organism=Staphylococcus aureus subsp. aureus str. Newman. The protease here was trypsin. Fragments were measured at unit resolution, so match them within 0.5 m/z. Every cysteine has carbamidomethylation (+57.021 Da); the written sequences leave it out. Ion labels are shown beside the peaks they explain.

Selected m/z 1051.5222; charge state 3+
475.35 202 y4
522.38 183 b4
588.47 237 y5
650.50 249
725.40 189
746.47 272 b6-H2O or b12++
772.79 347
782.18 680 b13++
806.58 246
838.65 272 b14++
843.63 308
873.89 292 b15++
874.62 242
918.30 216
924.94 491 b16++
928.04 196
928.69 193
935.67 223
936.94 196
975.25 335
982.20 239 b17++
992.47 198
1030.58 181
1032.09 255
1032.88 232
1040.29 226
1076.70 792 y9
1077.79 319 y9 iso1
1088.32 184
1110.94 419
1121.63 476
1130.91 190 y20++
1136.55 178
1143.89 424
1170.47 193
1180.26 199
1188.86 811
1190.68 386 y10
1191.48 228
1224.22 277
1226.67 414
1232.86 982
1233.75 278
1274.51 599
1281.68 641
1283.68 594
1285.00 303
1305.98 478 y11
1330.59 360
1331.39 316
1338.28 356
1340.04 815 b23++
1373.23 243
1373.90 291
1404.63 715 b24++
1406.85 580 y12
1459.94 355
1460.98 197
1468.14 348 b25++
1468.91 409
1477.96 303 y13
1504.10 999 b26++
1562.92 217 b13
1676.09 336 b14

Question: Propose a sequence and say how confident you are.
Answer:
- NYIMIEEKPMEIALATDNPYEVLEQAK (99%)

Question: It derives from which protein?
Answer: Accessory gene regulator protein A (agrA, P0A0I7), residues 22 to 48 (not unique: other genes encoding it, 3).

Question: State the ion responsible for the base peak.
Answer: m/z: 1504.10 | Ion: b26++ | Description: the first 26 residues (NYIMIEEKPMEIALATDNPYEVLEQA), charge 2+

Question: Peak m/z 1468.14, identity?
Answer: The peak at m/z 1468.14 belongs to b25++, i.e. the first 25 residues (NYIMIEEKPMEIALATDNPYEVLEQ), charge 2+.